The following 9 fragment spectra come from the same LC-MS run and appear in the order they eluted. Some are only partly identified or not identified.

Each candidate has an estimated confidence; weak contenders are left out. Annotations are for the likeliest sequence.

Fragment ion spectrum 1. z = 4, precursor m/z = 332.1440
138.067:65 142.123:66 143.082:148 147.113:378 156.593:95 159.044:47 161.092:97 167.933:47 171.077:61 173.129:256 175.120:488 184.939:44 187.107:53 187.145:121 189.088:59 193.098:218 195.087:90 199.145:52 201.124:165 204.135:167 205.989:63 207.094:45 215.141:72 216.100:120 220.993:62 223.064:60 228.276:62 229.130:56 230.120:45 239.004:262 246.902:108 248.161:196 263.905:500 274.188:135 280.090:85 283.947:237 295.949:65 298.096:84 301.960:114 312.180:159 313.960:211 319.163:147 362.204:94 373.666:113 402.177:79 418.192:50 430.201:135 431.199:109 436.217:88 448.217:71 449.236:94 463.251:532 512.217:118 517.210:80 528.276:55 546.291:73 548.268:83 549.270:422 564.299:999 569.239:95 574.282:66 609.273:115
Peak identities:
175.120 y1 +R
312.180 y2 +H
156.593 y2^2
449.236 y3 +H
609.273 y4 +C[+57.0215]
402.177 y5^2 +H[+57.0215]
512.217 y7^2 +YG
569.239 y8^2 +N
189.088 b2 +ST
171.077 b2-H2O
161.092 a2
Call: STNYGH[+57.0215]C[+57.0215]HHR (about even)

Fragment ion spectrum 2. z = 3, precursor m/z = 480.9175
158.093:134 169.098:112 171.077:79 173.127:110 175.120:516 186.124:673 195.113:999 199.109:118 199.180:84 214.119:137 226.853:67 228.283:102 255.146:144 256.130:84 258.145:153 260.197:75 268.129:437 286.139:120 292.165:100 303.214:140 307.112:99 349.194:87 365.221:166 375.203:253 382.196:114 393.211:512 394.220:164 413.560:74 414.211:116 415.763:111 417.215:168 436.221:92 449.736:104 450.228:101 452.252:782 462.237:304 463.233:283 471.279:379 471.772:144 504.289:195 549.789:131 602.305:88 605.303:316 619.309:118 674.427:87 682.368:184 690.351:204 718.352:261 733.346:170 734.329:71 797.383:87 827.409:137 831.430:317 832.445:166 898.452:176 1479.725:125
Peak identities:
175.120 y1 +R
303.214 y2 +K
504.289 y4 +SN
619.309 y5 +D
690.351 y6 +A
827.409 y7 +H
414.211 y7^2
898.452 y8 +A
449.736 y8^2
549.789 y10^2 +SI
214.119 b2 +NV
158.093 y1-NH3
605.303 y11-NH3^2
186.124 a2
Call: NVQSIAHADSNKR selected as M+1 (almost certain)

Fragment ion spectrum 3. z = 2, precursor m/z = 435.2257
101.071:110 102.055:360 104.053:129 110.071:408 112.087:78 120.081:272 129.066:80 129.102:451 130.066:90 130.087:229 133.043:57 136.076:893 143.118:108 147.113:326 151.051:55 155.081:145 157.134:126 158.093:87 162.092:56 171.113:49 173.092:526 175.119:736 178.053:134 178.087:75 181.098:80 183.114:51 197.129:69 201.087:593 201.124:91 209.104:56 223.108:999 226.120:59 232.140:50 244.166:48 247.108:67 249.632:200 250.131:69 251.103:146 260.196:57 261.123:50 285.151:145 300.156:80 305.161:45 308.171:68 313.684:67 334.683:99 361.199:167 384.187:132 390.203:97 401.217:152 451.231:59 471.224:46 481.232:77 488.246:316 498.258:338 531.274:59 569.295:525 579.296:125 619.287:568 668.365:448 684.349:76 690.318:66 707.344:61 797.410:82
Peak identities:
175.119 y1 +R
361.199 y2 +W
498.258 y3 +H
569.295 y4 +A
285.151 y4^2
668.365 y5 +V
334.683 y5^2
797.410 y6 +E
201.087 b2 +AE
300.156 b3 +V
158.093 y1-NH3
481.232 y3-NH3
390.203 y6-H2O^2
173.092 a2
308.171 VAH internal
102.055 imm(E)
110.071 imm(H)
112.087 imm(R-NH3)
Call: AEVAHWR selected as M+1 (almost certain)

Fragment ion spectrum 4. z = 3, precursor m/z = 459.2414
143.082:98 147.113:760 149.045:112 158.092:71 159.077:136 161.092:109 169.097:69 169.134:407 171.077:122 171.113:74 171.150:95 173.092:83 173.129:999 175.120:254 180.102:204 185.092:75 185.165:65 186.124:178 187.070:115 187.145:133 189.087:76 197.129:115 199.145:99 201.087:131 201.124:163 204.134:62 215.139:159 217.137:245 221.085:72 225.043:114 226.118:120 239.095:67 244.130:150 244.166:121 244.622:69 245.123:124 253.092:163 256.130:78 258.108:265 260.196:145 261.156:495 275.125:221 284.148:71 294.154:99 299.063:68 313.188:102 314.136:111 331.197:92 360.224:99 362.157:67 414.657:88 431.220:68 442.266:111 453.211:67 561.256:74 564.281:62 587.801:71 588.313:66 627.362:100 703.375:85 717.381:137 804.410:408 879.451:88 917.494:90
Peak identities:
147.113 y1 +K
244.166 y2 +P
331.197 y3 +S
717.381 y6 +EEK
804.410 y7 +S
917.494 y8 +I
587.801 y11^2 +GAE
201.124 b2 +SL
313.188 y3-H2O
442.266 y4-NH3
173.129 a2
258.108 GAE internal
Call: SLGAEISEEKSPK selected as M+1 (almost certain)

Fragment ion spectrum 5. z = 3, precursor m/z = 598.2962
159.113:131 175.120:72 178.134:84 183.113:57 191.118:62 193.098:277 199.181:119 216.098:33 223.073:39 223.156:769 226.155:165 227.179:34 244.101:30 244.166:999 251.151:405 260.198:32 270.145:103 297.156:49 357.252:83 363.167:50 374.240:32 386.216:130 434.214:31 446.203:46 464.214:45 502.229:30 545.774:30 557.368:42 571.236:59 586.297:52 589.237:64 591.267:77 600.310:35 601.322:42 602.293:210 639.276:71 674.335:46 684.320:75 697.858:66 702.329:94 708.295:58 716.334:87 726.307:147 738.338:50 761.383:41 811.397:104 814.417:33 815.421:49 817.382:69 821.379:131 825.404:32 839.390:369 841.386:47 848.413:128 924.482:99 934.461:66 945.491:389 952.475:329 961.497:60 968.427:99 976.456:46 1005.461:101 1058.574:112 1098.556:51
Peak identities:
260.198 y2 +IK
374.240 y3 +N
761.383 y7
848.413 y8 +S
961.497 y9 +L
1098.556 y10 +H
697.858 y13^2 +PAQ
270.145 b2 +[+42.0106]-IN
Call: [+42.0106]-INEPAQHLSGTNDNIK (about even)

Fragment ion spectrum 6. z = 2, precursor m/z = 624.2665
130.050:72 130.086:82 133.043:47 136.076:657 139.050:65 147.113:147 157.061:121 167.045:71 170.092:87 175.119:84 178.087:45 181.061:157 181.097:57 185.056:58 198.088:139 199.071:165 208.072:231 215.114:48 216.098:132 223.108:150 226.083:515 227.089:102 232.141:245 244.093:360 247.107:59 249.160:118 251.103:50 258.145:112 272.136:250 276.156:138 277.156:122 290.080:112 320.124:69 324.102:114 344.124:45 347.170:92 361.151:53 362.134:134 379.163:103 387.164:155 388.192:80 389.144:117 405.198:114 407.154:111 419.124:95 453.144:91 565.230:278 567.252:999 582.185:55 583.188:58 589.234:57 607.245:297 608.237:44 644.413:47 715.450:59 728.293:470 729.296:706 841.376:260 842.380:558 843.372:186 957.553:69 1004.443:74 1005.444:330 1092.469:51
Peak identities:
147.113 y1 +K
276.156 y2 +E
405.198 y3 +E
565.230 y4 +C[+57.0215]
728.293 y5 +Y
841.376 y6 +I
1004.443 y7 +Y
157.061 b1 +[+42.0106]-N
244.093 b2 +S
407.154 b3 +Y
130.086 y1-NH3
258.145 y2-H2O
226.083 b2-H2O
389.144 b3-H2O
216.098 a2
379.163 a3
419.124 C[+57.0215]EE internal
453.144 YC[+57.0215]E internal
582.185 YC[+57.0215]EE internal
133.043 imm(C(cam))
136.076 imm(Y)
Call: [+42.0106]-NSYIYC[+57.0215]EEK (highly likely)

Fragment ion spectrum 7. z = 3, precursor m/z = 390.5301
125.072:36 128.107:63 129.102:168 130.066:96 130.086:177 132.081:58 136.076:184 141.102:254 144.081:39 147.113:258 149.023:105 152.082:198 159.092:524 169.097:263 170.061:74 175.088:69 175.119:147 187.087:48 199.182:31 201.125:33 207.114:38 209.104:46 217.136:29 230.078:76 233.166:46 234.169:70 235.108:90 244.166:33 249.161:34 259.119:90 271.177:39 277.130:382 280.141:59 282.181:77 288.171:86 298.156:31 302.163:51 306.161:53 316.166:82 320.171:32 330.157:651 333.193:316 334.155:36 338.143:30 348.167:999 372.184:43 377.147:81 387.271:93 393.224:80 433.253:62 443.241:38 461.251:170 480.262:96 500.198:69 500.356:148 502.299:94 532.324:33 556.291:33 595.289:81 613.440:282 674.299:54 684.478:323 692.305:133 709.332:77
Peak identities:
147.113 y1 +K
333.193 y2 +W
480.262 y3 +F
595.289 y4 +D
709.332 y5 +N
277.130 b2 +[+42.0106]-HP
348.167 b3 +A
461.251 b4 +L
129.102 y1-H2O
130.086 y1-NH3
316.166 y2-NH3
692.305 y5-NH3
259.119 b2-H2O
330.157 b3-H2O
443.241 b4-H2O
152.082 a1
320.171 a3
433.253 a4
141.102 PA-CO internal
169.097 PA internal
230.078 ND internal
282.181 PAL internal
306.161 FW-CO internal
334.155 FW internal
377.147 NDF internal
159.092 imm(W)
Call: [+42.0106]-HPALNDFWK (highly likely)

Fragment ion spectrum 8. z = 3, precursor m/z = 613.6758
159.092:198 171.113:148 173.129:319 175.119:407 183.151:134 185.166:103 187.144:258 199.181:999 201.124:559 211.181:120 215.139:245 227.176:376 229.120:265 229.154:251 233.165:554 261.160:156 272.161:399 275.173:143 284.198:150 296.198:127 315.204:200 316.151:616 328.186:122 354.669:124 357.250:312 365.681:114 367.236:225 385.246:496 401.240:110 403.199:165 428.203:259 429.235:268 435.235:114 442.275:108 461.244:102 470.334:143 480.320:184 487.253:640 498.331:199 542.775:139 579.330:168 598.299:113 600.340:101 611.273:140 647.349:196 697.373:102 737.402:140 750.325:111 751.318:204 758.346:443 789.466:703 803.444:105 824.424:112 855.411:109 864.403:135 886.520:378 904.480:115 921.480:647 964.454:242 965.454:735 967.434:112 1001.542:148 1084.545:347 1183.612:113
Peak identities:
275.173 y3 +GAK
487.253 y5 +PD
600.340 y6 +I
737.402 y7 +H
824.424 y8 +S
921.480 y9 +P
461.244 y9^2
1084.545 y10 +Y
542.775 y10^2
1183.612 y11 +V
227.176 b2 +IL
201.124 y2-NH3
296.198 b3-H2O
199.181 a2
316.151 SLD internal
328.186 DIV internal
429.235 LSLD internal
435.235 PSHI internal
Call: ILSLDIVYPSHIPDGAK selected as M+1 (almost certain)

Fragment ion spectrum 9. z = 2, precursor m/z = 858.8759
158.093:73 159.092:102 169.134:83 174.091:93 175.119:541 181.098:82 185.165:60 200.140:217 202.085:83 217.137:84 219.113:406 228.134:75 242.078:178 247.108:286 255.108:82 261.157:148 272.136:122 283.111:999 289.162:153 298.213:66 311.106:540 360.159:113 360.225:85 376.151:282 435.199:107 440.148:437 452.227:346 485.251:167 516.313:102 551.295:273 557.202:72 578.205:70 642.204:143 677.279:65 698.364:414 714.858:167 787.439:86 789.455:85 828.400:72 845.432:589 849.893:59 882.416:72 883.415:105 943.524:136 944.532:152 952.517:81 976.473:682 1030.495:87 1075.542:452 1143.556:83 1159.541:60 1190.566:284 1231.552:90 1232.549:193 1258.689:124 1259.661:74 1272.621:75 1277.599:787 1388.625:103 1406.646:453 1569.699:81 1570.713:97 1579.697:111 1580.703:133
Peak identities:
175.119 y1 +R
289.162 y2 +N
452.227 y3 +Y
551.295 y4 +V
698.364 y5 +F
845.432 y6 +F
976.473 y7 +M
1075.542 y8 +V
1190.566 y9 +D
1277.599 y10 +S
1406.646 y11 +E
1569.699 y12 +Y
311.106 b2 +M[+15.9949]Y
440.148 b3 +E
642.204 b5 +SD
158.093 y1-NH3
272.136 y2-NH3
435.199 y3-NH3
828.400 y6-NH3
1388.625 y11-H2O
247.108 b2-CH4SO
376.151 b3-CH4SO
677.279 b6-CH4SO
283.111 a2
1570.713 y12 iso1
Call: M[+15.9949]YESDVMFFVYNR (almost certain)

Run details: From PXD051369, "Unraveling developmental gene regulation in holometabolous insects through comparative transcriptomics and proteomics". The biological source of the sample is Bombyx mori. Sample details: material: whole animal; time: egg, freshly laid (white); stage: egg. The enzyme used for digestion was trypsin. Mass spectrometer Orbitrap Exploris 480, fragmentation HCD.